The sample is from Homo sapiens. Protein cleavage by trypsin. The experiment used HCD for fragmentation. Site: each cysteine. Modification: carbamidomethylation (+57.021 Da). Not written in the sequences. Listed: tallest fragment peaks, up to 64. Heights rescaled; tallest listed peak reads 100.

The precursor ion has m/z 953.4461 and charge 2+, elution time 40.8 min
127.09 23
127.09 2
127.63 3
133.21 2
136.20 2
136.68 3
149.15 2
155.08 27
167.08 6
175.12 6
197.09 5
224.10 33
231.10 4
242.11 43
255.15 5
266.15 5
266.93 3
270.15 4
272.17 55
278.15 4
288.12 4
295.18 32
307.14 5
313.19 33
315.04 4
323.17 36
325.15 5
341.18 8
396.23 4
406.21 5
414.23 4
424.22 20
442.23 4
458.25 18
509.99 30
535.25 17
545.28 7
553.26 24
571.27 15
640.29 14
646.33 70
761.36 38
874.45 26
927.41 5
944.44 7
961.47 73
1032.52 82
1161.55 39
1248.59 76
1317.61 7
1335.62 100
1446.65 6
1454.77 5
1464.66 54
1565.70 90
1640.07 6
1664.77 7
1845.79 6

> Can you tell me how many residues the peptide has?
Peptide length = 18 residues.

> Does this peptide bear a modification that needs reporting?
No modification to report.

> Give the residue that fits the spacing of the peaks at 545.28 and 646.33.
The gap equals 101.05 and corresponds to threonine (T), which has a residue mass of 101.05.

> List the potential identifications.
* GPSVTESSEASLDTSWPR [near certain, 99%]

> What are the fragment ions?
{"175.12": "y1", "272.17": "y2", "458.25": "y3", "545.28": "y4", "646.33": "y5", "761.36": "y6", "874.45": "y7", "961.47": "y8", "1032.52": "y9", "1161.55": "y10", "1248.59": "y11", "1335.62": "y12", "1464.66": "y13", "1565.70": "y14", "1664.77": "y15", "155.08": "b2", "242.11": "b3", "341.18": "b4", "442.23": "b5", "571.27": "b6", "255.15": "y2-NH3", "1317.61": "y12-H2O", "1446.65": "y13-H2O", "224.10": "b3-H2O", "323.17": "b4-H2O", "424.22": "b5-H2O", "553.26": "b6-H2O", "640.29": "b7-H2O", "927.41": "b10-H2O", "127.09": "a2", "313.19": "a4", "944.44": "precursor-H2O(2+)", "231.10": "internal TE", "288.12": "internal SEA"}

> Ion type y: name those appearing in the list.
y1, y2, y3, y4, y5, y6, y7, y8, y9, y10, y11, y12, y13, y14 and y15.